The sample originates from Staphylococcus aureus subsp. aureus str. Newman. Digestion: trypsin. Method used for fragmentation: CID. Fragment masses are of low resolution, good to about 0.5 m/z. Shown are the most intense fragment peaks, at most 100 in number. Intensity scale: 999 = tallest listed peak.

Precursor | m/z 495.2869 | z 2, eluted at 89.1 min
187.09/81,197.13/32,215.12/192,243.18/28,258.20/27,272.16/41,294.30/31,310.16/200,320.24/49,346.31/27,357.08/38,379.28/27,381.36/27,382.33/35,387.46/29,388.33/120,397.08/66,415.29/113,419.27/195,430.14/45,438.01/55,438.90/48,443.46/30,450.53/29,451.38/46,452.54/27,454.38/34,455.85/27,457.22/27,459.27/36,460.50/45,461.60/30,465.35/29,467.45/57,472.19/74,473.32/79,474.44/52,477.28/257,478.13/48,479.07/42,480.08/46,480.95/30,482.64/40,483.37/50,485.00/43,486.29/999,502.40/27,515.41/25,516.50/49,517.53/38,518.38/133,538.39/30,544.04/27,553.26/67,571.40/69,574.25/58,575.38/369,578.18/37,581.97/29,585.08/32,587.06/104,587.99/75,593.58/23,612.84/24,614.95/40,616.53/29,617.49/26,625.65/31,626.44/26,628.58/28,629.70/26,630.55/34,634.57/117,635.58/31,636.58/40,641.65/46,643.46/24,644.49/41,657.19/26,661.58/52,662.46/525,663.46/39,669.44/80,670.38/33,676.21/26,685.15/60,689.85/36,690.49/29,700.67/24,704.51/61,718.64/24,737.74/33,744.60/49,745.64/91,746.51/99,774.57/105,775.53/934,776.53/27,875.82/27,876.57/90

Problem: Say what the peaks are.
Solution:
y2 +SR(+10): 272.16
y3 +F: 419.27
y4 +V: 518.38
y5 +G: 575.38
y6 +S: 662.46
y7 +L: 775.53
y7^2: 388.33
y8 +T: 876.57
b2 +LT: 215.12
b4 +LS: 415.29
b6 +GV: 571.40
b2-18: 197.13
b3-18: 310.16
a2: 187.09
precursor-18^2: 486.29
y6 iso1: 663.46
y7 iso1: 776.53

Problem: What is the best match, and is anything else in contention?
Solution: LTLSGVFSR(+10) 0.99

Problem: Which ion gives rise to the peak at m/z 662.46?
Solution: Peak m/z 662.46 -> y6: the last 6 residues (SGVFSR), charge 1+.

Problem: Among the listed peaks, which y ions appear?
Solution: y2, y3, y4, y5, y6, y7 and y8.

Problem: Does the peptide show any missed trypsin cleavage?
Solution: No, none.